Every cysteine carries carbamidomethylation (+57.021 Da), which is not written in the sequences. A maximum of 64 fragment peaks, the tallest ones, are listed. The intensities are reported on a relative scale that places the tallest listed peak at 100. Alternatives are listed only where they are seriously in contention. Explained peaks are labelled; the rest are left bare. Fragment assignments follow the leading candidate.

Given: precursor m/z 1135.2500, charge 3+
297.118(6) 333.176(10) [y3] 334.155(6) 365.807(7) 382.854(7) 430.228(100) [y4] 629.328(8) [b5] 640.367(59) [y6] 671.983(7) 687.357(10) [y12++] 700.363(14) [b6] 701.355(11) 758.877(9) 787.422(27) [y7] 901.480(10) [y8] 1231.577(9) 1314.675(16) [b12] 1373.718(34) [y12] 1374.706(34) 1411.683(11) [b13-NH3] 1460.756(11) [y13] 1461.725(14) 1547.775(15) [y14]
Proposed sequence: RLETEASTGQQLNSLNLSSPFDLNFPLPGEK at M+1 (90%)
Calculated mass: 3401.7103 Da; Protein match: Mini-chromosome maintenance complex-binding protein (MCMBP, Q9BTE3); Position in protein: 205-235; Protein's organism: Homo sapiens; Neutral mass: 3402.728 Da (M+1 peak)

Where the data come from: In terms of species, the sample is from Homo sapiens. Experimental condition: material: cultured cells; fraction: HILIC fraction 14. Protease used: trypsin. Fragmentation mode: HCD.